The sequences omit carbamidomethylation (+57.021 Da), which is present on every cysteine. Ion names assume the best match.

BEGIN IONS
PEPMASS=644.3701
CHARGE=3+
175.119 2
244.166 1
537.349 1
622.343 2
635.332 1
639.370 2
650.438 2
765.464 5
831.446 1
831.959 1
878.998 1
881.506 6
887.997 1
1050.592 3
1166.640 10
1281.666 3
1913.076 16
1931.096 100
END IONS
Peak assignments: 1931.10 = precursor, 1166.64 = y10, 881.51 = y7, 765.46 = b7, 1050.59 = b10, 1281.67 = y11, 639.37 = y5, 622.34 = y5-NH3, 175.12 = y1, 650.44 = b6, 831.45 = y15++, 879.00 = b16++, 888.00 = y16++, 537.35 = b5
Leading candidate: RIPAVIN(+0.98)GLDNKPPNRR
Reliability: 99%
Other candidates: none found
Precursor mass error: +1.2 ppm | Bonds covered: 8 of 16 | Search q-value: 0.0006 | Species: Sordaria macrospora

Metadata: The sample is from Sordaria macrospora. Sample details: material: mycelium; medium: biomalt maize medium (BMM), liquid; time: 3 days growth; extract: anti-TagRFP-T pulldown, in-gel tryptic digest. Proteins were subjected to digestion with trypsin. These spectra were measured on Q Exactive HF. Peaks come from MaxQuant's processed lists, in which most multiply charged fragments are given as 1+.